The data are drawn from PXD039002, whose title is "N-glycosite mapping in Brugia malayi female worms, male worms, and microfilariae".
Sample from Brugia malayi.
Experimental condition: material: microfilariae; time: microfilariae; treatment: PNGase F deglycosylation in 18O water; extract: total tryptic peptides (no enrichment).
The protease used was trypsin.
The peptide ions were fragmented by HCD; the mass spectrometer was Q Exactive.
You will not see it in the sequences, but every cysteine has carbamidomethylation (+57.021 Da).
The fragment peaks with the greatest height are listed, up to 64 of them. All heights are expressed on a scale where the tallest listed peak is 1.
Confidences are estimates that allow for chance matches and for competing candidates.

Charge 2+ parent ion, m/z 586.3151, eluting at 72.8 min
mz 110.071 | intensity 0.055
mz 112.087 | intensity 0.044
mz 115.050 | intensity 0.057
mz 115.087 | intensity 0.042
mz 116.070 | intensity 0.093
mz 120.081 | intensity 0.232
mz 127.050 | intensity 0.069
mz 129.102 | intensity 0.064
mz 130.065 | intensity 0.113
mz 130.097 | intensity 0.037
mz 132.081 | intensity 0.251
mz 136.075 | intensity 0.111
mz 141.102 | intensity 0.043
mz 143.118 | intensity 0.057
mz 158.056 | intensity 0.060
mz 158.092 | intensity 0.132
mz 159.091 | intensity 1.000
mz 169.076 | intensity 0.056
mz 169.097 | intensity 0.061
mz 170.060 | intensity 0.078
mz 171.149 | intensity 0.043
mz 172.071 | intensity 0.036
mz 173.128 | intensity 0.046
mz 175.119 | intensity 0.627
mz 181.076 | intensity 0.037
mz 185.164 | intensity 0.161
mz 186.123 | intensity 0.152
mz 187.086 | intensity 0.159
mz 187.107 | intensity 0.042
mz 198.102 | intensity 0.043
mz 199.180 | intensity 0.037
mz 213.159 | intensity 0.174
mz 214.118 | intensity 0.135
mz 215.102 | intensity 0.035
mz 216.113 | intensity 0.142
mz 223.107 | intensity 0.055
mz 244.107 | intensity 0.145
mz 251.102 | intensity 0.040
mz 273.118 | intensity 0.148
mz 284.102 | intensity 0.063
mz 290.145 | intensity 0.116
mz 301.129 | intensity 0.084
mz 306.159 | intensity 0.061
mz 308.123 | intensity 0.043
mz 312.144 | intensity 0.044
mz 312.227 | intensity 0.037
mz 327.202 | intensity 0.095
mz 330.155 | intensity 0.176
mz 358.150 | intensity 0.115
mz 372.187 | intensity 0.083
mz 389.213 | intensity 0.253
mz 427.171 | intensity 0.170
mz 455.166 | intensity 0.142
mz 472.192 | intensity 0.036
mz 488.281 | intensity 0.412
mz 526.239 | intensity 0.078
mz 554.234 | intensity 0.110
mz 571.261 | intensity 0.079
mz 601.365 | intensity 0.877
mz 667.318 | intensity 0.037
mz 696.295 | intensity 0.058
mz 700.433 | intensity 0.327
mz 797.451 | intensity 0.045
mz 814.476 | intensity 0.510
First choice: GGGWNVLVVDR
Match probability: 0.99
Other candidates: n/a
Calculated mass: 1170.6146 Da
Matched intensity: 73%
Bonds covered: 9 of 10
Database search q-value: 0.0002
Source protein: Acetylcholine regulator unc-18, putative (bma-unc-18.2, A0A0H5S4G9)
Protein's organism: Brugia malayi
Neutral mass: 1170.616 Da
Peak annotations: 112.087 is imm R-NH3, 115.050 is b2, 158.092 is y1-NH3, 159.091 is imm W, 172.071 is b3, 175.119 is y1, 185.164 is int VL-CO, 186.123 is int NV-CO, 187.107 is int VD-CO, 213.159 is int VL, 214.118 is int NV, 215.102 is int VD, 216.113 is int GW-CO, 244.107 is int GW, 273.118 is y2-NH3, 290.145 is y2, 301.129 is int WN, 312.227 is int VLV, 327.202 is int NVL, 330.155 is a4, 358.150 is b4, 372.187 is y3-NH3, 389.213 is y3, 455.166 is b5-NH3, 472.192 is b5, 488.281 is y4, 554.234 is b6-NH3, 571.261 is b6, 601.365 is y5, 667.318 is b7-NH3, 700.433 is y6, 797.451 is y7-NH3, 814.476 is y7